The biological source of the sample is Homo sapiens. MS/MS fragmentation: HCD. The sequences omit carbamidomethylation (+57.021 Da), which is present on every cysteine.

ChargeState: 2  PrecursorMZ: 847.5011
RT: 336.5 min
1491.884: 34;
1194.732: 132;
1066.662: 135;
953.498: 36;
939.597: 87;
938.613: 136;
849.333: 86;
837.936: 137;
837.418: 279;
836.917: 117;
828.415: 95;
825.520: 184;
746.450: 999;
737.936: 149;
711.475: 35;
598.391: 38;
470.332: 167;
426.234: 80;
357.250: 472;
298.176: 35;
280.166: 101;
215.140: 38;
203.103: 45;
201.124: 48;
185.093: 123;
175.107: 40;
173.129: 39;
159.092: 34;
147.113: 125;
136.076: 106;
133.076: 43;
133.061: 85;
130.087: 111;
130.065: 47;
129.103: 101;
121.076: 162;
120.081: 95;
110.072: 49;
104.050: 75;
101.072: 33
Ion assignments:
  147.113 y1
  357.250 y3
  470.332 y4
  598.391 y5
  711.475 y6
  825.520 y7
  938.613 y8
  1066.662 y9
  1194.732 y10
  1491.884 y13
  746.450 y13^2+
  203.103 b2
  129.103 y1-18
  130.087 y1-17
  737.936 y13-17^2+
  185.093 b2-18
  175.107 a2
  173.129 internal SL-28
  201.124 internal SL
  280.166 internal PSL-18
  298.176 internal PSL
  426.234 internal PSLQ
  101.072 imm. Q
Assignment: TTPSLQQLNLQLPLK [secure]
Mods: none; Elemental formula: C76H132N20O23; Calculated mass: 1692.9774 Da; Error: +6.0 ppm; Explained intensity: 68%; Cleavages seen: 10 of 14; Observed mass: 1692.988 Da